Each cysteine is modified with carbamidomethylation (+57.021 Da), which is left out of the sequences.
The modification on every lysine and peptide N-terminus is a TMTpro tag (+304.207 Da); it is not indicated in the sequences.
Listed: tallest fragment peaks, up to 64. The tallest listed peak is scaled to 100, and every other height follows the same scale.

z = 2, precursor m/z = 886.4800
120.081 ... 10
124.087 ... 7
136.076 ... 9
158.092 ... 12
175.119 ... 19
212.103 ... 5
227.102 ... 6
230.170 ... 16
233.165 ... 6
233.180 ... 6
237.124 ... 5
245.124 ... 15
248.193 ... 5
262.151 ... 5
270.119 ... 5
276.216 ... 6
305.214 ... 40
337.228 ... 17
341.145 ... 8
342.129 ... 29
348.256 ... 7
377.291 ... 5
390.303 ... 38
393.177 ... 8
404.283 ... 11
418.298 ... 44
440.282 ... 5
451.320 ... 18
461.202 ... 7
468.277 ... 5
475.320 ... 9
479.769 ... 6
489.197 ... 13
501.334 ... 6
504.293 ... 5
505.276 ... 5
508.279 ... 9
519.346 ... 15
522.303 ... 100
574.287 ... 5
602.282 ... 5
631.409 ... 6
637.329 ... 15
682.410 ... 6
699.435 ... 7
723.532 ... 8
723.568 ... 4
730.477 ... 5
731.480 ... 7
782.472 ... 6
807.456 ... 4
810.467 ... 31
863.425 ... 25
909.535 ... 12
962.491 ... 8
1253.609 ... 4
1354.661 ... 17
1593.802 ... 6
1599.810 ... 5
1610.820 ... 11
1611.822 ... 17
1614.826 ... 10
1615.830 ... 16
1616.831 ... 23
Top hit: ITYQVPEDFISR - 0.99
Modified residues: only the fixed ones
Share of listed intensity explained: 63%
Neutral mass: 1770.945 Da
Residues the ladder does not order: P6-E7, F9-I10
Annotated peaks: 120.081 -> Imm-F; 136.076 -> Imm-Y; 158.092 -> y(1)-NH3; 175.119 -> y(1); 227.102 -> int. PE; 245.124 -> y(2)-NH3; 262.151 -> y(2); 305.214 -> tag ion; 342.129 -> int. PED; 390.303 -> a(1); 393.177 -> int. TYQ; 418.298 -> b(1); 489.197 -> int. PEDF; 501.334 -> b(2)-H2O; 504.293 -> y(4)-H2O; 505.276 -> y(4)-NH3; 519.346 -> b(2); 522.303 -> y(4); 602.282 -> int. PEDFI; 637.329 -> y(5); 682.410 -> b(3); 782.472 -> a(4); 810.467 -> b(4); 863.425 -> y(7); 909.535 -> b(5); 962.491 -> y(8); 1253.609 -> y(10); 1354.661 -> y(11)

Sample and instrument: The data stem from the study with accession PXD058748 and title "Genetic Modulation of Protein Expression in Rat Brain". Source species: Rattus norvegicus. Conditions of this sample: material: whole brain. For digestion, trypsin was used. Acquisition details: instrument Orbitrap Fusion, fragmentation HCD.